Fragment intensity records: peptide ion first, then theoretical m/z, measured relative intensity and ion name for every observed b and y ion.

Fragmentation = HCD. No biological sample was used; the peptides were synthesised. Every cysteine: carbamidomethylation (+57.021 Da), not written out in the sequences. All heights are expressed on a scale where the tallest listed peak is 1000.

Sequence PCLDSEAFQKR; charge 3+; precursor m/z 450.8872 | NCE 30
175.119  394 y1
258.091  573 b2
289.674  420 y4 2+
303.214  344 y2
325.193  491 y5 2+
371.175  159 b3
389.714  68 y6 2+
431.272  821 y3
433.230  265 y7 2+
486.202  491 b4
490.743  442 y8 2+
547.285  750 y9 2+
573.234  213 b5
578.341  963 y4
627.301  1000 y10 2+
649.378  859 y5
702.276  372 b6
773.313  171 b7
778.421  180 y6
865.453  309 y7
980.480  514 y8

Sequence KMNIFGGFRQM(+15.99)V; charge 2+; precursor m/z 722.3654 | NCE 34
118.086  136 y1
260.143  224 b2
265.122  86 y2
374.186  345 b3
487.270  238 b4
526.279  43 b9 2+
549.281  69 y4
634.338  119 b5
696.350  75 y5
753.371  167 y6
810.393  771 y7
957.461  1000 y8
1051.551  59 b9
1070.545  244 y9
1184.588  395 y10
1315.629  173 y11

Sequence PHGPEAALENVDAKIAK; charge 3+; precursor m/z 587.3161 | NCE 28
147.113  184 y1
218.150  141 y2
235.119  536 b2
265.687  42 y5 2+
292.140  65 b3
295.140  51 b6 2+
323.200  43 y6 2+
330.659  229 b7 2+
331.234  110 y3
372.734  94 y7 2+
387.201  118 b8 2+
429.756  210 y8 2+
451.722  166 b9 2+
459.329  62 y4
494.277  158 y9 2+
508.743  265 b10 2+
518.236  76 b5
530.366  177 y5
550.819  135 y10 2+
586.338  12 y11 2+
589.273  264 b6
615.791  42 b12 2+
621.856  20 y12 2+
645.393  850 y6
660.310  1000 b7
715.357  55 b14 2+
734.904  144 y14 2+
744.461  294 y7
763.415  759 y15 2+
771.899  50 b15 2+
773.394  479 b8
807.418  88 b16 2+
831.944  116 y16 2+
858.504  581 y8
902.437  259 b9
987.547  325 y9
1016.480  194 b10
1100.631  72 y10
1171.668  44 y11

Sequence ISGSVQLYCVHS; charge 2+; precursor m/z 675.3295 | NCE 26
201.123  390 b2
243.109  191 y2
345.177  169 b4
444.245  162 b5
502.208  487 y4
503.245  138 y8 2+
572.304  172 b6
618.788  362 y11 2+
622.808  140 b11 2+
665.271  1000 y5
685.388  198 b7
778.355  908 y6
906.414  893 y7
1005.482  489 y8
1092.514  259 y9
1149.536  487 y10
1236.568  420 y11

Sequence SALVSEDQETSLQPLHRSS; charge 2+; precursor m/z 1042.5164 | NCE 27
272.160  309 b3
349.183  148 y3
371.229  119 b4
458.261  36 b5
486.242  167 y4
696.379  1000 y6
702.330  41 b7
813.890  105 y14 2+
824.437  202 y7
830.389  32 b8
857.406  268 y15 2+
906.940  119 y16 2+
937.521  52 y8
946.479  191 b17 2+
959.432  57 b9
963.482  148 y17 2+
989.995  145 b18 2+
1024.553  188 y9
1060.479  38 b10
1125.601  167 y10
1147.511  32 b11
1382.702  136 y12
1388.654  99 b13
1713.804  77 y15

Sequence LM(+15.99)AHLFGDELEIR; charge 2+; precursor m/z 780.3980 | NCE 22
175.119  200 y1
261.127  238 b2
288.203  685 y2
332.164  197 b3
417.246  93 y3
469.223  500 b4
530.330  184 y4
582.307  833 b5
614.820  521 y10 2+
636.800  19 b11 2+
650.338  780 y11 2+
659.372  447 y5
723.856  250 y12 2+
729.375  482 b6
774.399  110 y6
786.397  69 b7
831.421  764 y7
901.424  240 b8
978.489  1000 y8
1030.466  88 b9
1091.573  548 y9
1143.550  61 b10
1228.632  168 y10
1272.593  285 b11
1299.669  191 y11

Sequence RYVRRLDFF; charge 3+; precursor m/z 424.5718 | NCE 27
166.086  1000 y1
313.155  334 y2
320.172  44 b2
366.225  189 b5 2+
419.240  459 b3
422.767  117 b6 2+
476.772  38 y7 2+
480.280  680 b7 2+
553.815  57 b8 2+
558.303  200 y8 2+
697.367  42 y5

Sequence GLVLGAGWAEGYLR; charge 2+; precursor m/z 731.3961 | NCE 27
171.113  175 b2
175.119  45 y1
270.181  693 b3
288.203  44 y2
383.265  73 b4
440.287  52 b5
447.727  7 y7 2+
451.266  24 y3
476.238  6 y8 2+
508.288  142 y4
511.324  84 b6
511.756  11 y9 2+
540.267  22 y10 2+
568.345  46 b7
596.809  205 y11 2+
637.330  143 y5
646.343  56 y12 2+
708.367  308 y6
754.425  38 b8
825.462  14 b9
894.447  213 y7
951.468  603 y8
954.504  10 b10
1022.505  258 y9
1079.527  1000 y10
1174.589  8 b12
1192.611  313 y11
1291.679  31 y12

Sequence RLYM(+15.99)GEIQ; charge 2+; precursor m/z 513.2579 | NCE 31
147.076  583 y1
260.160  149 y2
270.192  19 b2
290.649  76 b4 2+
319.160  53 b5 2+
383.681  63 b6 2+
433.256  72 b3
440.223  3 b7 2+
580.291  166 b4
637.313  174 b5
766.355  1000 b6
879.439  436 b7

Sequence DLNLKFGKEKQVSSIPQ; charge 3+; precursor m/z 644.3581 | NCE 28
147.076  648 y1
229.118  91 b2
244.129  1000 y2
343.161  79 b3
357.213  32 y3
456.245  39 b4
572.322  78 y10 2+
584.340  39 b5
700.898  46 b12 2+
744.414  32 b13 2+
787.930  75 b14 2+
788.430  91 b7
844.473  419 b15 2+

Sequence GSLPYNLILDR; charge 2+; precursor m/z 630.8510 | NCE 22
145.061  3 b2
175.119  9 y1
258.145  33 b3
290.146  19 y2
355.198  10 b4
403.230  44 y3
502.282  1000 y8 2+
516.314  53 y4
518.261  6 b5
558.824  180 y9 2+
629.398  24 y5
632.304  3 b6
743.441  39 y6
745.388  11 b7
858.472  9 b8
906.504  41 y7
971.556  5 b9
1003.557  423 y8
1116.641  3 y9